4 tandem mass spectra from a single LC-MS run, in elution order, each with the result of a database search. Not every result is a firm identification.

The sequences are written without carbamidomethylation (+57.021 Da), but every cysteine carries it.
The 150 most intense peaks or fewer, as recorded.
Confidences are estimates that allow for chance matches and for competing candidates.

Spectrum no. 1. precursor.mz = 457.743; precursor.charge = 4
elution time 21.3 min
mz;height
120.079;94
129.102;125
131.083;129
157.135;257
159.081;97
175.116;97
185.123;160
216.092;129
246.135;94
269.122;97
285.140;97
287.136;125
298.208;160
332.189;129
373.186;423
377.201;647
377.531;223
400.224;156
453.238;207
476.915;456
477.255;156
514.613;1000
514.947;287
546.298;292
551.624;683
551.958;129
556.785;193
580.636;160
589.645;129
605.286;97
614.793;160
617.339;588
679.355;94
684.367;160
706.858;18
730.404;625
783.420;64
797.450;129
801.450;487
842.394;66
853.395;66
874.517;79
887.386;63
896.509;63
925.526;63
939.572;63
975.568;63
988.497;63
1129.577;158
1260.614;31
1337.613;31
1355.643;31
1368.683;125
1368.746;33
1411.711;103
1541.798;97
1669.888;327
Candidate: ASQLAIDIRDNERNGR
Probability correct: 90%
Other possibilities: nothing close
PTMs: none
Theoretical neutral mass: 1826.9347 Da
Share of listed intensity explained: 45%
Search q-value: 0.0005
Observed mass: 1826.943 Da
Peak identities: 514.613 [y13^3]; 377.201 [y9^3]; 476.915 [y12^3]; 373.186 [y6^2]; 1669.888 [y14]; 514.947 [y13^3+i]; 377.531 [y9^3+i]; 453.238 [y11^3]; 556.785 [y9-NH3^2]; 1129.577 [y9]; 400.224 [b4]; 131.083 [a2]; 287.136 [b3]; 1411.711 [y12-NH3]; 175.116 [y1]; 269.122 [b3-H2O]; 1541.798 [y13]; 679.355 [y11^2]; 842.394 [y7-H2O]

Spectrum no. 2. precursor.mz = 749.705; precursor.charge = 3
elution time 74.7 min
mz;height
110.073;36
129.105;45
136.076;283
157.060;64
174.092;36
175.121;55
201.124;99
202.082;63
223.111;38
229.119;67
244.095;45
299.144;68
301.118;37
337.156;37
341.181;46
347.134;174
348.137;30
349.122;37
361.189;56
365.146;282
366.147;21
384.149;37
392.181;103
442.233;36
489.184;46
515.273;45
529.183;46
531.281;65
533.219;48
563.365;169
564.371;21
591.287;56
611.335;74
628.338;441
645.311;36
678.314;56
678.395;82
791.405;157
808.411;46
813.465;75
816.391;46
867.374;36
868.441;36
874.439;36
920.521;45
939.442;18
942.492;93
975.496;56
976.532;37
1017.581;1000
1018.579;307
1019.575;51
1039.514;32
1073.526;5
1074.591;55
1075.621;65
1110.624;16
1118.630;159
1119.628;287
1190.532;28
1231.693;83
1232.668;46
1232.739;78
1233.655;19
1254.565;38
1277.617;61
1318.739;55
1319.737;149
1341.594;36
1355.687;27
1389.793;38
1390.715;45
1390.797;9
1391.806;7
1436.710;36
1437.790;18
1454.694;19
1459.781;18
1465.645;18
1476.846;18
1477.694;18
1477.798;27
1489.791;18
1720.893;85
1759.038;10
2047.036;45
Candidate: NSYYGGESASITPLEDLFKR
Probability correct: 99%
Other possibilities: nothing close
PTMs: none
Theoretical neutral mass: 2246.0855 Da
Share of listed intensity explained: 48%
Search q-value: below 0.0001
Observed mass: 2246.093 Da
Peak identities: 1017.581 [y8]; 1018.579 [y8+i]; 136.076 [Y immonium]; 365.146 [b3]; 347.134 [b3-H2O]; 563.365 [y4]; 1118.630 [y9]; 201.124 [int. SI]; 1231.693 [y10]; 678.395 [y5]; 229.119 [int. DL]; 202.082 [b2]; 175.121 [y1]; 1318.739 [y11]; 1019.575 [y8+2i]; 244.095 [int. GGE]; 920.521 [y7]; 1389.793 [y12]; 337.156 [a3]; 348.137 [b3-H2O+i]; 564.371 [y4+i]; 366.147 [b3+i]; 1459.781 [y13-NH3]; 1390.797 [y12+i]; 1391.806 [y12+2i]

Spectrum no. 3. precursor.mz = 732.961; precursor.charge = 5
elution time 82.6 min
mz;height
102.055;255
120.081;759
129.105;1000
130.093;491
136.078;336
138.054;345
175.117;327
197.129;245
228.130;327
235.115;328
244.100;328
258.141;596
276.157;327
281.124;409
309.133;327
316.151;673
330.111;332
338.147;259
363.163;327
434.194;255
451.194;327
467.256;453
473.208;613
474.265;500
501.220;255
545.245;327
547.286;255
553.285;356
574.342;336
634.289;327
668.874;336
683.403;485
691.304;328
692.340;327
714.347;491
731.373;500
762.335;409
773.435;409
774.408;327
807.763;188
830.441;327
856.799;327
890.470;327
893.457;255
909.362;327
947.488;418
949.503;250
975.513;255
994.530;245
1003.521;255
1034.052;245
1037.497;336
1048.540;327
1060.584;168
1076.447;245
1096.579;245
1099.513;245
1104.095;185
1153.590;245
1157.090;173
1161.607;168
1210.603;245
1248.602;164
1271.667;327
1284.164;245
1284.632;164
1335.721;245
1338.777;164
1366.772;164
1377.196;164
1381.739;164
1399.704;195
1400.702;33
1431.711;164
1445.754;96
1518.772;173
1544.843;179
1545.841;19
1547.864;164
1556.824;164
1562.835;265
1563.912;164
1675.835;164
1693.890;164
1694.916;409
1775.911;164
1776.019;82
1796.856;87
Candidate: AGAGSFAEAM[Oxidation]ANFVNEKQQMQVLNDRLATYLEK
Probability correct: 90%
Other possibilities: nothing close
PTMs: oxidation on M10
Theoretical neutral mass: 3659.7712 Da
Share of listed intensity explained: 25%
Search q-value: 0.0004
Observed mass: 3659.769 Da
Peak identities: 120.081 [F immonium]; 473.208 [b6-H2O]; 258.141 [y2-H2O]; 762.335 [b9]; 136.078 [Y immonium]; 691.304 [b8]; 276.157 [y2]; 363.163 [int. AGSF]; 774.408 [y19^3]; 909.362 [b10]; 1562.835 [y13]; 102.055 [E immonium]; 975.513 [y16^2]; 1076.447 [b12-H2O]; 1284.164 [y21^2]; 1335.721 [y11]; 1104.095 [y18^2]; 1544.843 [y13-H2O]; 1693.890 [y14]; 1545.841 [y13-H2O+i]

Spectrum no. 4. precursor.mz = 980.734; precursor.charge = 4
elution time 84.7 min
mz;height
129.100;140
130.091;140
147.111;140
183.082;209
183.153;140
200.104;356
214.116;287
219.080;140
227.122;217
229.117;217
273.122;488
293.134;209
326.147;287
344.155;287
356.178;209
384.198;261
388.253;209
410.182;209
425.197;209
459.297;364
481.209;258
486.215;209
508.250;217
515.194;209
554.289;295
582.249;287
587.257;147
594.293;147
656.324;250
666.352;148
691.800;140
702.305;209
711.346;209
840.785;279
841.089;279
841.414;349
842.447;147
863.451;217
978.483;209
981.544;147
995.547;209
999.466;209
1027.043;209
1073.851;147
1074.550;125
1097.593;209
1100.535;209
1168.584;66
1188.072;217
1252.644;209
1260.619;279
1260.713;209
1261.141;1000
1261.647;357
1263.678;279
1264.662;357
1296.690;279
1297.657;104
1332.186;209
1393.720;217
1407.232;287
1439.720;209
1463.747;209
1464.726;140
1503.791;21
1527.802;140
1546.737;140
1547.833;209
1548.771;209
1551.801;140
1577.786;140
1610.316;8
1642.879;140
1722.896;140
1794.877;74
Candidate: AQM[Oxidation]SGQVNVEVDAAPQQDLSKIMAEIRDQYEAVAAK
Probability correct: 50%
Other possibilities: AQMSGQVNVEVDAAPQQDLSKIM[Oxidation]AEIRDQYEAVAAK (confidence 5%)
Observed mass: 3918.907 Da
Peak identities, taking the likeliest candidate: 459.297 [y5]; 200.104 [b2]; 1263.678 [y11]; 384.198 [y10^3]; 388.253 [y4]; 1252.644 [y22^2]; 1463.747 [y13]; 147.111 [y1]; 1577.786 [y14-NH3]

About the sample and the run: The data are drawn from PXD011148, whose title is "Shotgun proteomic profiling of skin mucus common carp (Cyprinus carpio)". Sampled organism(s): Cyprinus carpio. Conditions of this sample: material: skin mucus; treatment: Ichthyophthirius multifiliis exposure by cohabitation; time: 1 day post-exposure; group: exposed 1 day. The peptides result from digestion with trypsin. Source instrument: TripleTOF 5600.